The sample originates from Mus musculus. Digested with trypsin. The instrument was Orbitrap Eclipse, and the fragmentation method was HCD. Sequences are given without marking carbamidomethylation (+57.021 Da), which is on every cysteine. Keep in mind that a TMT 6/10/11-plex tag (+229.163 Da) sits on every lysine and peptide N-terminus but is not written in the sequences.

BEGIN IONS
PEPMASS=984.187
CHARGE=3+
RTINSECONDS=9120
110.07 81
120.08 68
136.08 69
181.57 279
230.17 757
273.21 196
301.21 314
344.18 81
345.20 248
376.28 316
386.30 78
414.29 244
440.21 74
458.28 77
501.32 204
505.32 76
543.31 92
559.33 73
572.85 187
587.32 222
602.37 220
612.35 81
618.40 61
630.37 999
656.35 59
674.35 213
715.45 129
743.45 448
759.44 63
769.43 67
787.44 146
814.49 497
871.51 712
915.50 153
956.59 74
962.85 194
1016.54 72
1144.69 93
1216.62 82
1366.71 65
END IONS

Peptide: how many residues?
It contains 21 residues.

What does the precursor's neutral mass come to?
It is 2949.539 Da, since (m/z − 1.00728) × 3 gives that value.

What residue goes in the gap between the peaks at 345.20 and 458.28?
The distance between the peaks is 113.08, which fits the residue mass of leucine or isoleucine (L/I), 113.08.

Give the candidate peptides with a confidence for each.
- DLESLQTAEQSLM[Oxidation]DLQERLEK - 0.99

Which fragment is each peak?
230.17 -> intact tag | 345.20 -> b1 | 376.28 -> y1 | 458.28 -> b2 | 505.32 -> y2 | 559.33 -> a3 | 572.85 -> y7++ | 587.32 -> b3 | 618.40 -> y3 | 630.37 -> y8++ | 656.35 -> b4-H2O | 674.35 -> b4 | 759.44 -> a5 | 769.43 -> b5-H2O | 787.44 -> b5 | 915.50 -> b6 | 962.85 -> parent-CH4SO+++ | 1016.54 -> b7 | 1144.69 -> y7 | 1216.62 -> b9

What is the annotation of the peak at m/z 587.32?
The identity of the m/z 587.32 peak is b3: the first 3 residues (DLE), charge 1+.

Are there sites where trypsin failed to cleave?
missed=1; after R18.